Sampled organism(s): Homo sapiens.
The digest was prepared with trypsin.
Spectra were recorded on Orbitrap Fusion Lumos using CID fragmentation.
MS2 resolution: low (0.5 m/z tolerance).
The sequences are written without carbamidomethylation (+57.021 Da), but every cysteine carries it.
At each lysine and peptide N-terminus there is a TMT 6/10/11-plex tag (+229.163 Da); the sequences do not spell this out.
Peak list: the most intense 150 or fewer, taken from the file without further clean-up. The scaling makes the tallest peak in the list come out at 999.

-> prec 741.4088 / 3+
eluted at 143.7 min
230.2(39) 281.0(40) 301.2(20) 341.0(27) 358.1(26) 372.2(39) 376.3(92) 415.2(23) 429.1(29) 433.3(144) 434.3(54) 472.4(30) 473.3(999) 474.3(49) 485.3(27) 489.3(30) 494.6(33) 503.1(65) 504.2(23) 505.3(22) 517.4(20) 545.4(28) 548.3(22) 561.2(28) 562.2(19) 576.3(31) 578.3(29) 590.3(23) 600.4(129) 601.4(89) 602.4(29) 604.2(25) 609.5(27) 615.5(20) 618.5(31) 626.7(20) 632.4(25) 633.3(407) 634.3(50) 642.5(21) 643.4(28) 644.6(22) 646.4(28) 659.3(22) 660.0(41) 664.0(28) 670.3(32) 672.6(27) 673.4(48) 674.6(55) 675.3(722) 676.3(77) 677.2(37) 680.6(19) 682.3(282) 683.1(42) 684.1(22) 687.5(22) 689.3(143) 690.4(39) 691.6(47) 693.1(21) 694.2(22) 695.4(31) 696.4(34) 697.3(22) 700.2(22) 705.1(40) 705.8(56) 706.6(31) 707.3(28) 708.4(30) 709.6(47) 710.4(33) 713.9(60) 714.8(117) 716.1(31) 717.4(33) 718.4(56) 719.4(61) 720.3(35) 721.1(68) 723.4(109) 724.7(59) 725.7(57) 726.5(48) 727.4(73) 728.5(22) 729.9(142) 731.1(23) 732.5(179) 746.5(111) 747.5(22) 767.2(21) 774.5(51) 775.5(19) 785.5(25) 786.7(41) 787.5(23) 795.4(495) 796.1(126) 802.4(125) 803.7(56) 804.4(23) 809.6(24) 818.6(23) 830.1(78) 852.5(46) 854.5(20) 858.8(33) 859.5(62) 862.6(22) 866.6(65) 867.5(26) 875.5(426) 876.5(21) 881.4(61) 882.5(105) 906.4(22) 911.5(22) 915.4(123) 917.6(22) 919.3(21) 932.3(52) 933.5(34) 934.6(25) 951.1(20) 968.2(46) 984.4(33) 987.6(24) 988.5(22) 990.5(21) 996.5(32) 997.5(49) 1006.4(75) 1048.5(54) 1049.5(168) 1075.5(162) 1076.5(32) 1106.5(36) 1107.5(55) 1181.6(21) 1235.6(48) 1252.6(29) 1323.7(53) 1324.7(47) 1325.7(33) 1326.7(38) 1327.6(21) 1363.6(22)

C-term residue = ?
K, that is, lysine.

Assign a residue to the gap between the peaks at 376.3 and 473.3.
The gap is 97.0, which matches proline (P), residue mass 97.1.

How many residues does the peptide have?
15 amino acid residues.

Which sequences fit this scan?
QM[+15.9949]AVPSFTQQILCPK, 99%

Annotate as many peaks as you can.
{"376.3": "y1", "473.3": "y2", "474.3": "y2+i", "576.3": "b3", "633.3": "y3", "634.3": "y3+i", "675.3": "b4", "676.3": "b4+i", "682.3": "y9²⁺ or b10²⁺", "729.9": "b11-H2O²⁺", "746.5": "y4", "747.5": "y4+i", "795.4": "b12²⁺", "875.5": "b13²⁺", "915.4": "b14-H2O²⁺ or b14-NH3²⁺", "987.6": "y6", "1006.4": "b7", "1107.5": "b8", "1235.6": "b9", "1363.6": "b10"}

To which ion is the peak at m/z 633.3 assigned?
m/z: 633.3 | Ion: y3 | Description: the last 3 residues (CPK), charge 1+

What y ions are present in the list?
y1, y2, y3, y4 and y6.

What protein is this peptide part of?
Protein PAT1 homolog 1 (PATL1, Q86TB9), residues 198 to 212.